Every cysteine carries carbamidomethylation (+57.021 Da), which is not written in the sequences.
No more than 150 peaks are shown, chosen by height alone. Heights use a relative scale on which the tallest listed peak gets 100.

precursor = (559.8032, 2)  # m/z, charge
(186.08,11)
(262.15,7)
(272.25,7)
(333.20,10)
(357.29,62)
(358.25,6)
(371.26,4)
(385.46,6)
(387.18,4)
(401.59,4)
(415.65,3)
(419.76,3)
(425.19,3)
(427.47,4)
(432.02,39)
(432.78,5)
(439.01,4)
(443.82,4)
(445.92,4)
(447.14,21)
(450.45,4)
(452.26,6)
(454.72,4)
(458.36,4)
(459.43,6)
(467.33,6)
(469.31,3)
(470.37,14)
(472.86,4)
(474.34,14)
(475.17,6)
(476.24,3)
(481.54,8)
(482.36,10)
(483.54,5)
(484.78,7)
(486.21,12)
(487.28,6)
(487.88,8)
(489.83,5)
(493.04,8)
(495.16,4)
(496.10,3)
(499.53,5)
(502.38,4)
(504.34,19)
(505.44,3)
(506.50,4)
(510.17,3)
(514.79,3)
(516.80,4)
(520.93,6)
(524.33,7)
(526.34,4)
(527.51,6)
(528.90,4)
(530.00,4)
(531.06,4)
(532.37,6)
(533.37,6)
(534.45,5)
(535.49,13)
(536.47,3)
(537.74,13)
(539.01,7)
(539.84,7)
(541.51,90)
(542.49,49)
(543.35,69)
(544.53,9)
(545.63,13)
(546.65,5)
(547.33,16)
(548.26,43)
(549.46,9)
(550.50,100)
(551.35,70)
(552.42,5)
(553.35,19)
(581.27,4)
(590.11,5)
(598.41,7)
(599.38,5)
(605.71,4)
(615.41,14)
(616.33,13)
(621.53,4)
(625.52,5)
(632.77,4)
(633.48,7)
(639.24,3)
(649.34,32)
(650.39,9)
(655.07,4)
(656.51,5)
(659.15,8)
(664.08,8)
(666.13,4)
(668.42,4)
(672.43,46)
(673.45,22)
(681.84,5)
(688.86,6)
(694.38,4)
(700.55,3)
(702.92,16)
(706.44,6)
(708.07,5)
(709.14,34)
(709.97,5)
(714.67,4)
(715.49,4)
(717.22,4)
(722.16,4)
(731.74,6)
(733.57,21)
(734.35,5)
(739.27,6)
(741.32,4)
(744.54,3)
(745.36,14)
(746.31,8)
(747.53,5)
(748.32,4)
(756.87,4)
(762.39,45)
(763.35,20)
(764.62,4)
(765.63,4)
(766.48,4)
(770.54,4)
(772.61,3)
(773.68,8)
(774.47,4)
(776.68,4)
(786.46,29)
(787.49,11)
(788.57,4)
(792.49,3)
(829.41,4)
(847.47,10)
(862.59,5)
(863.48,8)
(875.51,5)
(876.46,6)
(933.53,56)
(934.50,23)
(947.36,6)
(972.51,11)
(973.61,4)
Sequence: GQFNPAFPLK
Reliability: 0.99
Chemical formula: C54H79N13O13
Theoretical neutral mass: 1117.5920 Da
Matched intensity: 32%
Bonds covered: 6 of 9
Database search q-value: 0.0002
Source protein: Uncharacterized protein (KP509_38G018500, A0A8T2Q2X5)
Taxon: Ceratopteris richardii
Order taken from the database: G1-Q2, P5-A6, P8-L9
What each peak is: 186.08 (b2), 333.20 (b3), 357.29 (y3), 358.25 (y3 13C), 447.14 (b4), 504.34 (y4), 505.44 (y4 13C), 550.50 (prec-H2O²⁺), 615.41 (b6), 672.43 (y6), 673.45 (y6 13C), 745.36 (b7-NH3), 746.31 (b7-NH3 13C), 762.39 (b7), 763.35 (b7 13C), 786.46 (y7), 787.49 (y7 13C), 933.53 (y8), 934.50 (y8 13C), 972.51 (b9), 973.61 (b9 13C)

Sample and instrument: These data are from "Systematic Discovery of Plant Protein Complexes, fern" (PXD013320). The biological material was derived from Ceratopteris richardii. Conditions of this sample: run type: fraction series; material: frond extract; extract: native extract, size exclusion chromatography. enzyme=trypsin. Which instrument? Orbitrap Fusion. The fragment scans are low resolution (about ±0.5 m/z).